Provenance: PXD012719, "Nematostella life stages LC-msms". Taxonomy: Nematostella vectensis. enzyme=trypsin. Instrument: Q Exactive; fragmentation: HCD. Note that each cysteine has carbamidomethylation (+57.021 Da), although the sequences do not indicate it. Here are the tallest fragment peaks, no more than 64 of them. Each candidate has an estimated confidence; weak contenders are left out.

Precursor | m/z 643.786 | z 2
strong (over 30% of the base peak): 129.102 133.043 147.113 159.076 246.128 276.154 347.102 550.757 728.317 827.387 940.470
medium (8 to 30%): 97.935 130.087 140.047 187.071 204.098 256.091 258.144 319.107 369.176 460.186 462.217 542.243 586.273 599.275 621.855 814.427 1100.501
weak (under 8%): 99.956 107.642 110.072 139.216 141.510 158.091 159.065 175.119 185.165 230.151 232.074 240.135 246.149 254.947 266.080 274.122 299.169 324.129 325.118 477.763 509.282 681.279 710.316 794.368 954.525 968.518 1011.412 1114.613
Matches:
1. DACIVEHGEEK: very high, 99%
Mods: only the fixed ones
Backbone bonds with an ion: 9 of 10
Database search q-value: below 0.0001
Protein's organism: Nematostella vectensis
Interpreted peaks:
b3 347.102
imm C(cam) 133.043
y7 827.387
y1-H2O 129.102
y9²⁺ 550.757
y8 940.470
a2 159.076
y2 276.154
y1 147.113
y6 728.317
int. CI-CO 246.128
y2-H2O 258.144
y5 599.275
b2 187.071
y4 462.217
y1-NH3 130.087
b4 460.186
y9-NH3²⁺ 542.243
y9 1100.501
y10²⁺ 586.273
a3 319.107
int. CI 274.122
imm H 110.072
int. AC 232.074
y6-H2O 710.316
b9 1011.412
int. EHG 324.129